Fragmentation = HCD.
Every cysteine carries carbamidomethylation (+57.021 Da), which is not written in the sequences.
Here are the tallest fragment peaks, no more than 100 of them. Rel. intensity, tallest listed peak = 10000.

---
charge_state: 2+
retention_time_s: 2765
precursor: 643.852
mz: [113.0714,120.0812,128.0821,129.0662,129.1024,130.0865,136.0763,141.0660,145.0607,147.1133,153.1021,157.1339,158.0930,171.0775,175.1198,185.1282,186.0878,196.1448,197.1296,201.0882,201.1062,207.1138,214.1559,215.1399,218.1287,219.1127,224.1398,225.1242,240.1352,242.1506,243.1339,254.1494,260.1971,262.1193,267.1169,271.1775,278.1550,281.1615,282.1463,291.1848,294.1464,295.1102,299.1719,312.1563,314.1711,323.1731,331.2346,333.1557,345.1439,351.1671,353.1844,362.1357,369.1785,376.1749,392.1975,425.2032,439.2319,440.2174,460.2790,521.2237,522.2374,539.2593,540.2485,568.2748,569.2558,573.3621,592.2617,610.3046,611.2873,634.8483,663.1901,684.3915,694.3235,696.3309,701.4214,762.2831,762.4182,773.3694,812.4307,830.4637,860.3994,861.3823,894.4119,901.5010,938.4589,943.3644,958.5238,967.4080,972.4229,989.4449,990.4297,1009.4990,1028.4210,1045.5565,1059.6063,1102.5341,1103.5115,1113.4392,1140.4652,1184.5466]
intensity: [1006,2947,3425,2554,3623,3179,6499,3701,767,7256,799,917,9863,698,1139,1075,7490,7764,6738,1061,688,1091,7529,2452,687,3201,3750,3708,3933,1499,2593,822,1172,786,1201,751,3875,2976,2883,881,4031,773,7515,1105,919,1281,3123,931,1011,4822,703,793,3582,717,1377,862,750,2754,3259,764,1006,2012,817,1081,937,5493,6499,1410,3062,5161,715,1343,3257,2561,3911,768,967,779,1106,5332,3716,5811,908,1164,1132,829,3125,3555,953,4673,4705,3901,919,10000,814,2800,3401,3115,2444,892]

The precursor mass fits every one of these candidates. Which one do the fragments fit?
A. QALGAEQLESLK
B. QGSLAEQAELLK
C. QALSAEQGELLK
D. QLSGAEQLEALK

It's D: QLSGAEQLEALK. Matched b and y ions stand at 2 for A, 7 for B, 2 for C and 11 for D.

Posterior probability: 99%
Assigned peaks:
147.11 y1
260.20 y2
331.23 y3
460.28 y4
573.36 y5
701.42 y6
830.46 y7
901.50 y8
958.52 y9
1045.56 y10
242.15 b2
129.10 y1-H2O
130.09 y1-NH3
684.39 y6-NH3
224.14 b2-H2O
225.12 b2-NH3
312.16 b3-NH3
369.18 b4-NH3
439.23 b5-H2O
440.22 b5-NH3
568.27 b6-H2O
569.26 b6-NH3
696.33 b7-H2O
938.46 b9-H2O
1009.50 b10-H2O
214.16 a2
634.85 prec-H2O 2+
314.17 internal LEA
345.14 internal SGAE